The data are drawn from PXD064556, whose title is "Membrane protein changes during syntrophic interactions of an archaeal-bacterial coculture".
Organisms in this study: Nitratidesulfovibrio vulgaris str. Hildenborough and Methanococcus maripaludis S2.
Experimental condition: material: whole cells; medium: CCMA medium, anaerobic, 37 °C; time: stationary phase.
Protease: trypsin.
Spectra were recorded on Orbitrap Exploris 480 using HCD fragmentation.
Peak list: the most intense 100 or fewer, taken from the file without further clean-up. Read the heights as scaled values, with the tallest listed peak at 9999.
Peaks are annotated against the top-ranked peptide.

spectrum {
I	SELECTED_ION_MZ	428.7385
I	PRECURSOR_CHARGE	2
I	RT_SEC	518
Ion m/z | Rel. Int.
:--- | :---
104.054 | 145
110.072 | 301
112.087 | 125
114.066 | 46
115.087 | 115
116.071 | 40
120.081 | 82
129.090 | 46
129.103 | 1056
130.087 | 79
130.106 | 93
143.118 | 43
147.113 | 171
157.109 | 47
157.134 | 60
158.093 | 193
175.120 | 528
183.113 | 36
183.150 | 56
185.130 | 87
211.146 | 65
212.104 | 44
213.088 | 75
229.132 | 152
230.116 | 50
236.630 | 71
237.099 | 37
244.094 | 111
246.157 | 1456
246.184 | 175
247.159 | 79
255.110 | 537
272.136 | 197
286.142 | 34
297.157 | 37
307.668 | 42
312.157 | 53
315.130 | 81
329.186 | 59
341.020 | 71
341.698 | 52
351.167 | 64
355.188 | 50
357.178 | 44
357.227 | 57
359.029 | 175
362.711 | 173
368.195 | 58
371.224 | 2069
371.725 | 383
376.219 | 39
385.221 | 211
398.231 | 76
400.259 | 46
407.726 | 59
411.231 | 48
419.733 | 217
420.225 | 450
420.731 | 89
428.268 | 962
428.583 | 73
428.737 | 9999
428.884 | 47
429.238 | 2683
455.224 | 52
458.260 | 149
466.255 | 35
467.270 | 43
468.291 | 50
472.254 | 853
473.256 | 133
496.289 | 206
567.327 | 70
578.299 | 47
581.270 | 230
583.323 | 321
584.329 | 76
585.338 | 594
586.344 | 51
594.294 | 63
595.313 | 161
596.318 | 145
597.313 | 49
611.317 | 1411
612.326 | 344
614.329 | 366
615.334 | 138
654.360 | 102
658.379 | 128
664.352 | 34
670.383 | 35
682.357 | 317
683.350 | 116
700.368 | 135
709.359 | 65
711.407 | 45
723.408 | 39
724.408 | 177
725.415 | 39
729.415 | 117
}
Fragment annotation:
m/z 175.12: y1 +R
m/z 246.16: y2 +A
m/z 472.25: y4 +PE
m/z 236.63: y4^2+
m/z 585.34: y5 +L
m/z 371.22: y6^2+ +R
m/z 272.14: b2 +DR
m/z 385.22: b3 +L
m/z 611.32: b5 +PE
m/z 682.36: b6 +A
m/z 157.11: y1-H2O
m/z 158.09: y1-NH3
m/z 229.13: y2-NH3
m/z 455.22: y4-NH3
m/z 567.33: y5-H2O
m/z 724.41: y6-NH3
m/z 362.71: y6-NH3^2+
m/z 255.11: b2-NH3
m/z 368.20: b3-NH3
m/z 594.29: b5-NH3
m/z 297.16: b5-H2O^2+
m/z 357.23: a3
m/z 583.32: a5
m/z 654.36: a6
m/z 419.73: precursor-H2O^2+
m/z 420.23: precursor-NH3^2+
m/z 428.74: precursor^2+
m/z 183.15: int(LP-CO)
m/z 211.15: int(LP)
m/z 496.29: int(RLPE)
m/z 112.09: imm(R-NH3)
m/z 247.16: y2 isotope
m/z 371.73: y6^2+ isotope
m/z 420.73: precursor-NH3^2+ isotope
m/z 429.24: precursor^2+ isotope
m/z 473.26: y4 isotope
m/z 584.33: a5 isotope
m/z 586.34: y5 isotope
m/z 612.33: b5 isotope
m/z 725.42: y6-NH3 isotope
Best hit: DRLPEAR (0.95)
Modified residues: none
Calculated monoisotopic mass: 855.4563 Da
Backbone bonds with an ion: 5 of 6
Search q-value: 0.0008
Protein: phosphoglycolate phosphatase (DVU_1371, Q72CB2)
Measured neutral mass: 855.462 Da
Order taken from the database: P4-E5
Likely also present: KATVPDVK/2 at m/z 429.26, with y1 147.11, y2 246.18, b4 400.26, y4 458.26, y6 658.38, b7 711.41, y7 729.42